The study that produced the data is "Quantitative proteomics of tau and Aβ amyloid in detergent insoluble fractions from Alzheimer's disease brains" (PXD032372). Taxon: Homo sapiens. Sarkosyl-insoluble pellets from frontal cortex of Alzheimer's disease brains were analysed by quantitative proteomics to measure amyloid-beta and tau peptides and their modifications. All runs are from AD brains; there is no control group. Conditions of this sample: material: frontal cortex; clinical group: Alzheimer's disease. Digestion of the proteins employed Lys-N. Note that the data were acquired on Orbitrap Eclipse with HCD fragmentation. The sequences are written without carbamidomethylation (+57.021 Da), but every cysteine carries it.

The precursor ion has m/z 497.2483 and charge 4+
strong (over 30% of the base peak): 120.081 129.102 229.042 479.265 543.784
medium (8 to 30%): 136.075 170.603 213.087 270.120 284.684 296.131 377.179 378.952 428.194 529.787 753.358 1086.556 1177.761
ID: KLRFPAEDEFPDLSAHN (0.90)
Molecular formula: C89H132N24O28
Precursor mass error: -0.1 ppm
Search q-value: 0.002
Species: Homo sapiens
Observed mass: 1984.964 Da
Termini: one end was not made by the enzyme
Annotation:
120.081  immonium F
213.087  internal PD
270.120  y2
377.179  y7 2+
428.194  y4
479.265  b8 2+
543.784  b9 2+
753.358  y7
1086.556  b9